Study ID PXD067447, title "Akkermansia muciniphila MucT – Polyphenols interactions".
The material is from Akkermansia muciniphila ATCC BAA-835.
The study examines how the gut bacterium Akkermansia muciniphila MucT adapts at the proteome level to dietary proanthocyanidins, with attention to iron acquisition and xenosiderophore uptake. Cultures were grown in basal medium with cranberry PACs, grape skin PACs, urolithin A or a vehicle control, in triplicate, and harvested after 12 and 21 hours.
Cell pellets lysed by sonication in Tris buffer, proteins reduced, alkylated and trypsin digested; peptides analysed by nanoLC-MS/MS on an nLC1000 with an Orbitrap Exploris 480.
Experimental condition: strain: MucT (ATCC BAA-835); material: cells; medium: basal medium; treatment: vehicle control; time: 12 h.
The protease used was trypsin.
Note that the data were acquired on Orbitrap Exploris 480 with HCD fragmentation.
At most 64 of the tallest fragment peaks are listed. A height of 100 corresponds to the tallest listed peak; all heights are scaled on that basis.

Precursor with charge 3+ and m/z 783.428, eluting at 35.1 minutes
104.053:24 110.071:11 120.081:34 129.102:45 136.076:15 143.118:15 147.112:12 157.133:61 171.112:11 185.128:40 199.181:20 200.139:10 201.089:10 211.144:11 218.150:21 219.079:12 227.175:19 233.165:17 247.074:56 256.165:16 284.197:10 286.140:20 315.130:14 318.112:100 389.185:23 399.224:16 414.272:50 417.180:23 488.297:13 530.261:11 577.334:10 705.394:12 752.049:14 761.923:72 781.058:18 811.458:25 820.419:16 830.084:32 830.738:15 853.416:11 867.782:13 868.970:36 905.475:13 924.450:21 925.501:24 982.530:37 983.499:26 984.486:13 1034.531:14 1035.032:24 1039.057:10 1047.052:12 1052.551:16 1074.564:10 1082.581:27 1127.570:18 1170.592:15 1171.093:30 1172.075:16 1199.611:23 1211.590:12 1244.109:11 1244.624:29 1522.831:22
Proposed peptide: AIAENLDVPLIFKASYDKANR
Confidence: near certain, 99%
Modified residues: none | Molecular formula: C106H170N28O32 | Backbone bonds with an ion: 12 of 20 | Source protein: 3-deoxy-8-phosphooctulonate synthase (Amuc_0676, B2UPX8) | Observed mass: 2347.262 Da | Order taken from the database: A1-I2, P9-I11, S15-D17, K18-R21
Peaks accounted for:
104.053 24 unknown
110.071 11 unknown
120.081 34 Imm-F
129.102 45 unknown
136.076 15 Imm-Y
143.118 15 unknown
147.112 12 unknown
157.133 61 a2
171.112 11 unknown
185.128 40 b2
199.181 20 unknown
200.139 10 unknown
201.089 10 unknown
211.144 11 unknown
218.150 21 unknown
219.079 12 unknown
227.175 19 unknown
233.165 17 unknown
247.074 56 unknown
256.165 16 b3
284.197 10 unknown
286.140 20 unknown
315.130 14 int. AEN
318.112 100 unknown
389.185 23 unknown
399.224 16 unknown
414.272 50 unknown
417.180 23 unknown
488.297 13 y4
530.261 11 unknown
577.334 10 unknown
705.394 12 unknown
752.049 14 unknown
761.923 72 y13^2
781.058 18 unknown
811.458 25 y14^2
820.419 16 unknown
830.084 32 unknown
830.738 15 unknown
853.416 11 y7
867.782 13 unknown
868.970 36 y15^2
905.475 13 b9-H2O
924.450 21 y8
925.501 24 y16^2
982.530 37 y17^2
983.499 26 unknown
984.486 13 unknown
1034.531 14 y9-H2O
1035.032 24 unknown
1039.057 10 unknown
1047.052 12 y18^2
1052.551 16 y9
1074.564 10 unknown
1082.581 27 y19^2
1127.570 18 unknown
1170.592 15 unknown
1171.093 30 unknown
1172.075 16 unknown
1199.611 23 y10
1211.590 12 unknown
1244.109 11 unknown
1244.624 29 unknown
1522.831 22 y13
Probably mixed in: MDAVLLFSGQGAQKVGMGKDLYDQYPVAK (4+), giving 147.112 (y1), 218.150 (y2), 247.074 (b2), 318.112 (b3), 414.272 (y4), 417.180 (b4), 530.261 (b5), 577.334 (y5), 705.394 (y6), 820.419 (y7), 1211.590 (y10)